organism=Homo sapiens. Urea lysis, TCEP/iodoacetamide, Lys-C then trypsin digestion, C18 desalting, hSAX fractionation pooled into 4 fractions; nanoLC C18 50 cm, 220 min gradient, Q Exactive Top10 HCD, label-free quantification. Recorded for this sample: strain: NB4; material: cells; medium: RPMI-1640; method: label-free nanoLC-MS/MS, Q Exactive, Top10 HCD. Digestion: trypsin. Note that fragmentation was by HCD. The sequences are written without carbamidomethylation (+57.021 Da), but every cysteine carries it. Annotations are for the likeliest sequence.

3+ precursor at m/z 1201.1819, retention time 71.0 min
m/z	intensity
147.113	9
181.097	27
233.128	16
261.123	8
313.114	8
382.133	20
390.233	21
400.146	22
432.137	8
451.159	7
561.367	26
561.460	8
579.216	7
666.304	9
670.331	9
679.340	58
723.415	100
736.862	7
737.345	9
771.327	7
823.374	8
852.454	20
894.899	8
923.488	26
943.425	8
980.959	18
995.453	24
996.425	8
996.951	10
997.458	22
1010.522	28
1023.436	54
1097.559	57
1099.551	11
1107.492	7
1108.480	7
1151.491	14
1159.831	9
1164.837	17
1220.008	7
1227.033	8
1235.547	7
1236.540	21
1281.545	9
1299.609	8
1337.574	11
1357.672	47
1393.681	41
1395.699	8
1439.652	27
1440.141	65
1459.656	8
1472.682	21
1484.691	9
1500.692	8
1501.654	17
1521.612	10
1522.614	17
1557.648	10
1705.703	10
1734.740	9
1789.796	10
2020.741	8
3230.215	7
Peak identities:
mz,ion
147.113,y1 +K
390.233,y4 +SGV
723.415,y7 +PHV
852.454,y8 +E
923.488,y9 +A
1010.522,y10 +S
1097.559,y11 +S
1357.672,y13 +PY
679.340,y13++
1472.682,y14 +D
736.862,y14++
894.899,y18++
996.951,y20++ +GF
1235.547,y24++
670.331,y13-H2O++
1227.033,y24-NH3++
997.458,y20++ isotope
Call: (carb)-Q(deam)GSGSSQPMEVQEGYGFGSGDDPYSSAEPHVSGVK (possible) or (carb)-QGSGSSQ(deam)PMEVQEGYGFGSGDDPYSSAEPHVSGVK (unlikely) or (carb)-QGSGSSQPMEVQEGYGFGSGDDPYSSAEPHVSGVK selected as M+1 (unlikely)
From protein: Transcription intermediary factor 1-beta (TRIM28, Q13263)
Position in protein: 435-469
Taxon: Homo sapiens
Precursor neutral mass: 3600.524 Da